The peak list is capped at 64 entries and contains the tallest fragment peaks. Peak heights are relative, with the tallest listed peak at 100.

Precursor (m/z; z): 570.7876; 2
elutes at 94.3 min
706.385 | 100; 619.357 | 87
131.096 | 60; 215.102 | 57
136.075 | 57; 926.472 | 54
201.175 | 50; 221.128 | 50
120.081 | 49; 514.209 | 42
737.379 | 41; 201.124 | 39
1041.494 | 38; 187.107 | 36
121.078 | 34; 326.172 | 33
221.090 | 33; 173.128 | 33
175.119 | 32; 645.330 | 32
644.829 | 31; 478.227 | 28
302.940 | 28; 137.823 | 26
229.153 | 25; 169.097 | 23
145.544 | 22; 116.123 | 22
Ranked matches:
#1 VDGYSPIYAR: 99%
Monoisotopic mass: 1139.5611 Da; Bond coverage: 5 of 9; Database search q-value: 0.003; Specificity: one end was not made by the enzyme; Stretches of unproven order: G3-Y4, P6-A9
What each peak is:
706.385 | 100 = y6; 619.357 | 87 = y5
131.096 | 60 = ?; 215.102 | 57 = b2
136.075 | 57 = imm. Y; 926.472 | 54 = y8
201.175 | 50 = ?; 221.128 | 50 = ?
120.081 | 49 = ?; 514.209 | 42 = ?
737.379 | 41 = ?; 201.124 | 39 = ?
1041.494 | 38 = y9; 187.107 | 36 = a2
121.078 | 34 = ?; 326.172 | 33 = ?
221.090 | 33 = ?; 173.128 | 33 = ?
175.119 | 32 = y1; 645.330 | 32 = ?
644.829 | 31 = ?; 478.227 | 28 = ?
302.940 | 28 = ?; 137.823 | 26 = ?
229.153 | 25 = ?; 169.097 | 23 = ?
145.544 | 22 = ?; 116.123 | 22 = ?

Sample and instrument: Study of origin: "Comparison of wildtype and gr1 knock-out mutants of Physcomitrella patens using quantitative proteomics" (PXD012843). The sample analysed here came from Physcomitrium patens. Sample details: material: protonema; treatment: high light; time: 1 h; mixed genotypes: wild type background (plastid roGFP2 sensor line) and gr1 knockout. Peptides were produced with trypsin as the protease. Note that the data were acquired on Q Exactive with HCD fragmentation.